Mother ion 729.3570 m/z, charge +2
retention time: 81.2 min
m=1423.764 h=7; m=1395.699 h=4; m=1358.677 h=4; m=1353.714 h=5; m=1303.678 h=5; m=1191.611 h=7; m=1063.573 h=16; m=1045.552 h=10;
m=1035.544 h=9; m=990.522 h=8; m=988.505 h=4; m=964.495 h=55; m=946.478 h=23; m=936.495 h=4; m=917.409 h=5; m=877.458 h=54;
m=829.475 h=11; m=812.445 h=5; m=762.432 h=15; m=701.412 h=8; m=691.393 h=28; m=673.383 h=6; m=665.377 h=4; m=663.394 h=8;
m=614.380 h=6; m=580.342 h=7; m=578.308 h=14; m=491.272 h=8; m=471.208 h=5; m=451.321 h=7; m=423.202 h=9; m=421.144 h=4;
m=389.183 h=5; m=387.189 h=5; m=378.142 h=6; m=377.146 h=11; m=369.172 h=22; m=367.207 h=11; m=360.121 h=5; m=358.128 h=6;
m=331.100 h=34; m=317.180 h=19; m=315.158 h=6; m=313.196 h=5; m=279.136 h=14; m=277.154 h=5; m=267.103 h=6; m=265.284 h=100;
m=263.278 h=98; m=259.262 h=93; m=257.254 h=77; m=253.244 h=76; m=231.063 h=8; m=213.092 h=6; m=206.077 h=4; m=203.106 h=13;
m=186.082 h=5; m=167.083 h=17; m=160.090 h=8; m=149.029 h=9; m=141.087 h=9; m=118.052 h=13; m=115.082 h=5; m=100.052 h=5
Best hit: [TMTpro]-GESLADSVQTM[Oxidation]
Reliability: 99%
Other contenders: none in contention
Modifications: a TMTpro tag on the N-terminus and oxidation on M11
Molecular formula: C53[13C]7H101N13[15N]2O24S
Precursor error: -3.1 ppm
Neutral mass: 1456.699 Da
Stretches of unproven order: G1-E2, T10-M11
Peak identities:
b7: 964.495
b6: 877.458
b4: 691.393
b7-H2O: 946.478
b8: 1063.573
b5: 762.432
b3: 578.308
y3-H2O: 377.146
b8-H2O: 1045.552
b2: 491.272
b9: 1191.611
b4-H2O: 673.383
y2: 267.103
internal SLAD: 387.189
a7: 936.495

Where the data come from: The sample was taken from Cricetulus griseus. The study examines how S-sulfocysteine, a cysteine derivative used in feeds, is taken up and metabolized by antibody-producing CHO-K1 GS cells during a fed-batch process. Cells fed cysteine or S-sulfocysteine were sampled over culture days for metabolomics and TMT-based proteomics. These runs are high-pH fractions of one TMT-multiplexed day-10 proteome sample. The proteins were cleaved with trypsin. Analysis was carried out on timsTOF Pro.